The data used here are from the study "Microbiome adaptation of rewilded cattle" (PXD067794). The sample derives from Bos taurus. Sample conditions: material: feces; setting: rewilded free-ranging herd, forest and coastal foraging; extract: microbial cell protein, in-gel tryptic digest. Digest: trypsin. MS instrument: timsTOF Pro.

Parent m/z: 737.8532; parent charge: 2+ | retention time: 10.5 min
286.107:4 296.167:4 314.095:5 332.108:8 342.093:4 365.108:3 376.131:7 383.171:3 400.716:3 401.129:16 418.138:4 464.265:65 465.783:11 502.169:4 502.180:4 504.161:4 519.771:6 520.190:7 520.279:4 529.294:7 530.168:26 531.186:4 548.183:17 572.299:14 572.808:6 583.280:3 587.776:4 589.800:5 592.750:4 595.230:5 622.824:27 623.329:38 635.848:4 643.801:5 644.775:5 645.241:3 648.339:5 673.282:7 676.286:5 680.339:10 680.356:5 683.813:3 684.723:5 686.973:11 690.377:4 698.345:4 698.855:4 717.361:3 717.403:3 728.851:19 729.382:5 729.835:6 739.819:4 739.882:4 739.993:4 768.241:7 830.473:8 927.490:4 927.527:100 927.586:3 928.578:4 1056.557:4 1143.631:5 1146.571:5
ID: DDTSEPPTETVRK
ID confidence: 99%
Mods: none; Elemental formula: C60H99N17O26; Mass error: -1.9 ppm; From protein: Alpha-2-macroglobulin (A2M, Q7SIH1); Location: 723-735; Protein's organism: Bos taurus; Stretches of unproven order: P7-K13
Assigned peaks:
* 314.095 = b3-H2O
* 332.108 = b3
* 401.129 = b4-H2O
* 464.265 = y8(2+)
* 520.190 = a5
* 520.279 = y9-NH3(2+)
* 530.168 = b5-H2O
* 548.183 = b5
* 572.299 = y10(2+)
* 622.824 = y11(2+)
* 623.329 = y11(2+) iso1
* 645.241 = b6
* 680.339 = y12(2+)
* 728.851 = parent-H2O(2+)
* 830.473 = y7
* 927.527 = y8
* 1056.557 = y9